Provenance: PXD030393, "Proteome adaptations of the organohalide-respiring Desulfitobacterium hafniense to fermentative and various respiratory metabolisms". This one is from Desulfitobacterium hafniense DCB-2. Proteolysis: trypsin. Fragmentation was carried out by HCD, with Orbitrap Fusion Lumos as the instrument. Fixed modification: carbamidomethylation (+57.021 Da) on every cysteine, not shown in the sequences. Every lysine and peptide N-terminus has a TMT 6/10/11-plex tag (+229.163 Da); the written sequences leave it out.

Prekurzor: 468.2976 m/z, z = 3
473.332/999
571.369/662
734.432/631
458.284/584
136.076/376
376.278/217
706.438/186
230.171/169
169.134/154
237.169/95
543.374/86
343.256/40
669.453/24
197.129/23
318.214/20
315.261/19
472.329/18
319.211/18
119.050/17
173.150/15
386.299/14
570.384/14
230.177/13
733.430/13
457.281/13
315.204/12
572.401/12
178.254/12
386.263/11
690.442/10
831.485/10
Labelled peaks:
  376.278 y_1
  473.332 y_2
  237.169 y_2^2
  572.401 y_3
  669.453 y_4
  343.256 b_1
  458.284 b_2
  571.369 b_3
  734.432 b_4
  831.485 b_5
  315.261 a_1
  543.374 a_3
  706.438 a_4
  169.134 internal PV-28
  197.129 internal PV
  136.076 Imm-Y
  230.171 intact tag
Possible peptides:
* LDLYPVPK: 0.99
PTMs: only the fixed ones | Precursor mass error: +5.2 ppm | Backbone bonds with an ion: 7 of 7 | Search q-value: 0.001 | Protein: Nitrate reductase gamma subunit (Dhaf_0248, B8G0P7) | Residues: 34-41 | Taxon: Desulfitobacterium hafniense | Residues the ladder does not order: none